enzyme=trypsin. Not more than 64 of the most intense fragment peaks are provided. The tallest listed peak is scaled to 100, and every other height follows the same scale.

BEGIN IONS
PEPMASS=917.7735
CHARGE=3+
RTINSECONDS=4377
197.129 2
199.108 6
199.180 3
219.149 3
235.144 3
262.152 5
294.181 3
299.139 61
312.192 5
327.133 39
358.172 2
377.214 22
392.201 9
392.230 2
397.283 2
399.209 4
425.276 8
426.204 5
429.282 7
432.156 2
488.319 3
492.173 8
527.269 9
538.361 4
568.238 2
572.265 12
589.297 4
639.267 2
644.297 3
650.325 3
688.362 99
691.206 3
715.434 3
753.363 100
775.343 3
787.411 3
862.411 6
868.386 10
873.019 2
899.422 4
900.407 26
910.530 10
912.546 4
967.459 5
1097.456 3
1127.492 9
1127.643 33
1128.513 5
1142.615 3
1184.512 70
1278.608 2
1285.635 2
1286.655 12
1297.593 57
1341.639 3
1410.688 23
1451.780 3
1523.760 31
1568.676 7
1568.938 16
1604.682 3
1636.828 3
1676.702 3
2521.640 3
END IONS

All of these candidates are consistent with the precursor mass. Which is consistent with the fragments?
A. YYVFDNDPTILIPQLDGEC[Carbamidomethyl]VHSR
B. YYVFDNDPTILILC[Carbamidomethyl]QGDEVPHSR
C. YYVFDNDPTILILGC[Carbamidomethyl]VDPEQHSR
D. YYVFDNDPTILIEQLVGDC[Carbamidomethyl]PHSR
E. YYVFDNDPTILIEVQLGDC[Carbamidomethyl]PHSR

Option: C; peptide: YYVFDNDPTILILGC[Carbamidomethyl]VDPEQHSR. Totals of matched b and y ions: 9 for A, 10 for B, 15 for C, 9 for D and 9 for E.

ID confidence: 0.99
Matched peaks: 262.152: y2+; 399.209: y3+; 527.269: y4+; 753.363: y6+; 868.386: y7+; 967.459: y8+; 1127.492: y9+; 1184.512: y10+; 1297.593: y11+; 1410.688: y12+; 1523.760: y13+; 1636.828: y14+; 327.133: b2+; 426.204: b3+; 1341.639: b11+; 1285.635: y22-H2O++; 1097.456: b9-H2O+; 299.139: a2+; 199.108: internal PT; 294.181: internal PTI-H2O; 312.192: internal PTI; 397.283: internal LILG; 425.276: internal PTIL; 432.156: internal GC[Carbamidomethyl]VD; 492.173: internal FDND; 538.361: internal PTILI